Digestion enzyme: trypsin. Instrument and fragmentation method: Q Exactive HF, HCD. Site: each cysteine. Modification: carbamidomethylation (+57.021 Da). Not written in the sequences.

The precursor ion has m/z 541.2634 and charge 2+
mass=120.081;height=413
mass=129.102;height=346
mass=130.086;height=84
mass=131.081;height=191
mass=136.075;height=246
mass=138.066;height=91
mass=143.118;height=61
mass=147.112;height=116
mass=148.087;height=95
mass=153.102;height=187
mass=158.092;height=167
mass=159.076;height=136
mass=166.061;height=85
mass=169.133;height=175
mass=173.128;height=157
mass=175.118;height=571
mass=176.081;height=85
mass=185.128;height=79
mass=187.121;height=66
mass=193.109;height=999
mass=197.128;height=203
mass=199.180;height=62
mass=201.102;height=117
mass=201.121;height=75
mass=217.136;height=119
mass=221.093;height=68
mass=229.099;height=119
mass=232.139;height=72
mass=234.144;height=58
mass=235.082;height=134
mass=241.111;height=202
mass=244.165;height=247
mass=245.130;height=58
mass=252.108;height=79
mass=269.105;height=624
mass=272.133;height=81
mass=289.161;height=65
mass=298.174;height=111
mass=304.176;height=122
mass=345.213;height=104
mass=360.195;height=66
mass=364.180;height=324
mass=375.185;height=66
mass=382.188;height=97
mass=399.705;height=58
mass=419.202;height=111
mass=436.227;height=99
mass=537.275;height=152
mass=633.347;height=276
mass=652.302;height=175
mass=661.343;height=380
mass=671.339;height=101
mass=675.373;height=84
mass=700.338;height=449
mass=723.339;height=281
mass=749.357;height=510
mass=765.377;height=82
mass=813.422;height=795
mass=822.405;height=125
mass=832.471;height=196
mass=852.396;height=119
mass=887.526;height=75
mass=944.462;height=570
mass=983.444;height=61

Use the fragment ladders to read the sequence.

The precursor sits at m/z 541.2634 with charge 2+, so the neutral mass is 1080.512 Da.

y ladder from the C-terminus, baseline water + proton = 19.018:
y1 175.118: +156.100 = R
y2 232.139: +57.021 = G
y3 289.161: +57.022 = G
y4 436.227: +147.066 = F
y5 537.275: +101.048 = T
y6 700.338: +163.063 = Y
y7 813.422: +113.084 = L/I
y8 944.462: +131.040 = M
Subtracting the last y ion from MH+: 137.06 = H

b ions: N-terminus first, starting mass one proton (1.007):
b2 269.105: +268.098 = a gap that could be H + M
b3 382.188: +113.083 = L/I

HMIYTFGGR matches; calculated mass 1080.517 Da. The masses do not tell L from I, so that choice is not read from the ladders.

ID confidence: almost certain
Fragment assignments:
813.422: y7
269.105: b2
175.118: y1
944.462: y8
700.338: y6
120.081: imm(F)
364.180: b3-H2O
136.075: imm(Y)
241.111: a2
158.092: y1-NH3
537.275: y5
217.136: int. MI-CO
419.202: y4-NH3
436.227: y4
382.188: b3
272.133: y3-NH3
232.139: y2
289.161: y3
245.130: int. MI